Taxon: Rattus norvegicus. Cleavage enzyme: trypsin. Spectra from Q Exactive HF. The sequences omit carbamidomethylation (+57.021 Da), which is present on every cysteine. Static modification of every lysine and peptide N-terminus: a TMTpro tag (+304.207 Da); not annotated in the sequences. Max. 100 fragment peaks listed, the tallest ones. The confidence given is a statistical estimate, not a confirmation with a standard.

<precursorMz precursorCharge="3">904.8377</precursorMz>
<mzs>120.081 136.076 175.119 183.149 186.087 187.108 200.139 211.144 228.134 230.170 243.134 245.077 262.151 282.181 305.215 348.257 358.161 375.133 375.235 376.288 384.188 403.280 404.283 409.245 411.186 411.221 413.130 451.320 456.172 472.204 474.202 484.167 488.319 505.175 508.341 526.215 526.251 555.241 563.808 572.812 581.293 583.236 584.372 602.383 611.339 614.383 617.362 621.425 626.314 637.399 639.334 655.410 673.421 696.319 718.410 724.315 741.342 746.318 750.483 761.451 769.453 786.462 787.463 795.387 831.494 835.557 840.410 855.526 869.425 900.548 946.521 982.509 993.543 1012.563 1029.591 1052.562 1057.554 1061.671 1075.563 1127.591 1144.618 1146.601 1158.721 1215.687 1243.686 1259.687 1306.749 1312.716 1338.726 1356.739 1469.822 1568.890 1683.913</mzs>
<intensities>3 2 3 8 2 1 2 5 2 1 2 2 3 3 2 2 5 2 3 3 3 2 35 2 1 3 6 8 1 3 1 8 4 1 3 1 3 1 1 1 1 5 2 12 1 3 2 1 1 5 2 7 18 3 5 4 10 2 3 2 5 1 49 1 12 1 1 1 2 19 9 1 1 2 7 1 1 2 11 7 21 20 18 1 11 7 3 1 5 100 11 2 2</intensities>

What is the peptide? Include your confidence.
VPTANLEDVLPLAEDLTEILSR
Assignment confidence: 99%
Close rivals: nothing close

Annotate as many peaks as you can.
{"y1": 175.119, "internal LP-CO": 183.149, "internal AN": 186.087, "internal NL-CO": 200.139, "internal LP": 211.144, "internal NL": 228.134, "internal LE": 243.134, "internal ED": 245.077, "y2": 262.151, "internal PLA": 282.181, "intact tag": 305.215, "internal LED": 358.161, "y3": 375.235, "a1": 376.288, "internal PTAN": 384.188, "b1": 404.283, "internal PLAE": 411.221, "internal NLED": 472.204, "y4": 488.319, "internal PLAED": 526.251, "b3-H2O": 584.372, "b3": 602.383, "y5": 617.362, "internal PTANLE": 626.314, "internal PLAEDL": 639.334, "b4-H2O": 655.410, "b4": 673.421, "y6": 718.410, "b5-H2O": 769.453, "b5": 787.463, "y7": 831.494, "b6": 900.548, "y8": 946.521, "b7-NH3": 1012.563, "b7": 1029.591, "y9-H2O": 1057.554, "y9": 1075.563, "b8-NH3": 1127.591, "b8": 1144.618, "y10": 1146.601, "a9": 1215.687, "b9": 1243.686, "y11": 1259.687, "y12-H2O": 1338.726, "y12": 1356.739, "y13": 1469.822, "y14": 1568.890, "y15": 1683.913}